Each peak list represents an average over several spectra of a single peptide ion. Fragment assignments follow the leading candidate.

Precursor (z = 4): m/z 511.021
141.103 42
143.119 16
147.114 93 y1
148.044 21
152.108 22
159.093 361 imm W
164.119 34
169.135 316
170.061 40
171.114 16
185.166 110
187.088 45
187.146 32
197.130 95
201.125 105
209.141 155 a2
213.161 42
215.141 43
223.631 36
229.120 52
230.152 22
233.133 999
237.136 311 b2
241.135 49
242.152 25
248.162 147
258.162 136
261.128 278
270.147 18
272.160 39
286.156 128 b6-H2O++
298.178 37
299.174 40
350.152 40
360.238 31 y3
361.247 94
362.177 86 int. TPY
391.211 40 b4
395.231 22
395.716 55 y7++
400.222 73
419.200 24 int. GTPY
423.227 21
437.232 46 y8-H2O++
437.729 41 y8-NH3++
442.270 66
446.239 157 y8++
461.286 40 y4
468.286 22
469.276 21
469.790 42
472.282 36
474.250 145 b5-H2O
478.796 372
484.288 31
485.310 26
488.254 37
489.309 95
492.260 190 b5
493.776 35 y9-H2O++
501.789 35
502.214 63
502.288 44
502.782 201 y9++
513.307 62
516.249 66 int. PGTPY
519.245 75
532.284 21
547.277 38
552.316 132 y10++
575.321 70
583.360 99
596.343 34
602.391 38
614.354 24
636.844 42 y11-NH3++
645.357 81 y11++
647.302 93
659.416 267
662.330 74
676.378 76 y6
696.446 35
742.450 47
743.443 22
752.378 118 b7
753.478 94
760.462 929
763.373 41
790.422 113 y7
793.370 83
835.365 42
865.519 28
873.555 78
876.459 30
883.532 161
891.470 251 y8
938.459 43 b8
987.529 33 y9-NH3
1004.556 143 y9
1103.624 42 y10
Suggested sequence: HVPGTPYWVITNTNTGRK
P(correct): 0.99
Modifications: none; Calculated mass: 2040.0541 Da; Residues the ladder does not order: H1-V2, P3-G4, P6-Y7, T13-N14, G16-R17

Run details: The sample was sourced from Escherichia coli. Fragmentation was done with HCD.